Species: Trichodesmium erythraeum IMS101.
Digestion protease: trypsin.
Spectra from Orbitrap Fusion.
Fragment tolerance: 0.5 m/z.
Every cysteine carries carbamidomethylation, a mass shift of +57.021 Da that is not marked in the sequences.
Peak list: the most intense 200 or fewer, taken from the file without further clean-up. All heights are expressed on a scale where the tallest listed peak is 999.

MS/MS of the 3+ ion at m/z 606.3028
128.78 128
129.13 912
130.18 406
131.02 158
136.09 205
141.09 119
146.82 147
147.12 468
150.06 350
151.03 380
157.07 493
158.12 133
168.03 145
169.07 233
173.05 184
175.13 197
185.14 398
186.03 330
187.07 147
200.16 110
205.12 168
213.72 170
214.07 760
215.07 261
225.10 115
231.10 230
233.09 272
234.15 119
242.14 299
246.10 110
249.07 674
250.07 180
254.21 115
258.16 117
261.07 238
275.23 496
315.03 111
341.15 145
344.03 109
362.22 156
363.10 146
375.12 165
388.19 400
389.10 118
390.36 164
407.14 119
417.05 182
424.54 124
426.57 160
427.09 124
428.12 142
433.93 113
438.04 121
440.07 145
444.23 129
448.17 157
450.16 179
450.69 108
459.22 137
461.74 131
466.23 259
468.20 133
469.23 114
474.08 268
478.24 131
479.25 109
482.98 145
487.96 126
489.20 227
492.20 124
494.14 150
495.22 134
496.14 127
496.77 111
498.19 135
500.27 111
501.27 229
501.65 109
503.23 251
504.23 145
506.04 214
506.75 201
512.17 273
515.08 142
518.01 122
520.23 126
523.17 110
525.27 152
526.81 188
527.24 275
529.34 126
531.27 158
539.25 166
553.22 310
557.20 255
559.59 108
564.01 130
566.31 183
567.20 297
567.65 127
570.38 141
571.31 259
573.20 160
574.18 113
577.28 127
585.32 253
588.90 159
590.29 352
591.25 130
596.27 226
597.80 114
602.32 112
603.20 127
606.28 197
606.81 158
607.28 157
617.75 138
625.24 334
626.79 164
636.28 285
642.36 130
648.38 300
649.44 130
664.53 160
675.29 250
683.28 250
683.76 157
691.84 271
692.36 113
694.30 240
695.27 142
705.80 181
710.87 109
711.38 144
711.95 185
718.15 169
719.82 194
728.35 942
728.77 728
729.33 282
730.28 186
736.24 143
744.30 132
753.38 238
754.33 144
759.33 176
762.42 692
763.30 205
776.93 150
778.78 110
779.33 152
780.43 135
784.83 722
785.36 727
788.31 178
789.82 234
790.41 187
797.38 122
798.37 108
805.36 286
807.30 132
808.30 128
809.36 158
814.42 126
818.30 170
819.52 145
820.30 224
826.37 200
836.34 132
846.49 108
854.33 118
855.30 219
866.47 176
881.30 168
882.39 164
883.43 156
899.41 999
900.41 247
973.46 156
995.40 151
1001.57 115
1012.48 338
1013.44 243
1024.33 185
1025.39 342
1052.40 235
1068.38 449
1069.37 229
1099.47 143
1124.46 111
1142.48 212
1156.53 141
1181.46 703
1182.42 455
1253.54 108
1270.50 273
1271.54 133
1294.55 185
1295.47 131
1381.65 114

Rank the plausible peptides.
{"TM[Oxidation]IGQEELHNMEIKK": "99%"}

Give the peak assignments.
147.12 -> y1+ +K, 275.23 -> y2+ +K, 388.19 -> y3+ +I, 648.38 -> y5+ +ME, 762.42 -> y6+ +N, 899.41 -> y7+ +H, 1012.48 -> y8+ +L, 506.75 -> y8++, 571.31 -> y9++ +E, 728.35 -> y12++ +GQE, 785.36 -> y13++ +I, 249.07 -> b2+ +TM[Oxidation], 362.22 -> b3+ +I, 805.36 -> b7+, 585.32 -> b10++ +LHN, 129.13 -> y1-H2O+, 231.10 -> b2-H2O+, 389.10 -> y3+ 13C, 649.44 -> y5+ 13C, 763.30 -> y6+ 13C, 900.41 -> y7+ 13C, 1013.44 -> y8+ 13C

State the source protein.
Ferritin and Dps (Tery_2787, Q110V6), residues 127 to 141.

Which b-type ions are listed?
b2, b3, b7 and b10.

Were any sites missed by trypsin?
Number missed: 1, directly after K14.

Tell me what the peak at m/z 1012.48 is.
The ion at m/z 1012.48 is y8+, corresponding to the last 8 residues (LHNMEIKK), charge 1+.